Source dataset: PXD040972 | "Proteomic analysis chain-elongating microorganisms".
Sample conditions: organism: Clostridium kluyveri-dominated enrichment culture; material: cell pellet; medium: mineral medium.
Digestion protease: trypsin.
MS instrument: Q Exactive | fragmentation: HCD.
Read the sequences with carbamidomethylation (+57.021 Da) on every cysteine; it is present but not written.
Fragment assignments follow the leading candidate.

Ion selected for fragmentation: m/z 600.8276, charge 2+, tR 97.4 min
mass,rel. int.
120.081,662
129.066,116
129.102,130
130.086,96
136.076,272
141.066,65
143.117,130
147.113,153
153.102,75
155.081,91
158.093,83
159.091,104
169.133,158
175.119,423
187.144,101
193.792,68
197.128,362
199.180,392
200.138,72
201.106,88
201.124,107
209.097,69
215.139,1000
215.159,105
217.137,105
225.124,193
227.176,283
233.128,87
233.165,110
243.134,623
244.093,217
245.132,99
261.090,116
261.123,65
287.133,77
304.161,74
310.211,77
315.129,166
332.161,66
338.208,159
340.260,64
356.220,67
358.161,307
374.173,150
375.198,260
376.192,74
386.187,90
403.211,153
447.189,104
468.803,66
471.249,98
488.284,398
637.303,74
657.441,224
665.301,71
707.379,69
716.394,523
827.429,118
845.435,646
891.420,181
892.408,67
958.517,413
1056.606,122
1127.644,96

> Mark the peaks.
175.119 -> y1, 304.161 -> y2, 375.198 -> y3, 488.284 -> y4, 716.394 -> y6, 845.435 -> y7, 958.517 -> y8, 243.134 -> b2, 356.220 -> b3, 158.093 -> y1-NH3, 287.133 -> y2-NH3, 827.429 -> y7-H2O, 225.124 -> b2-H2O, 338.208 -> b3-H2O, 215.139 -> a2, 199.180 -> int LI-CO, 227.176 -> int LI, 358.161 -> int IED

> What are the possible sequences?
1. ELIEDIIAER, probability 99%

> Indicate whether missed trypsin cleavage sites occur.
Zero missed sites.

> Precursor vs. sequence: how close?
The deviation from the calculated m/z of 600.8272 is +0.7 ppm.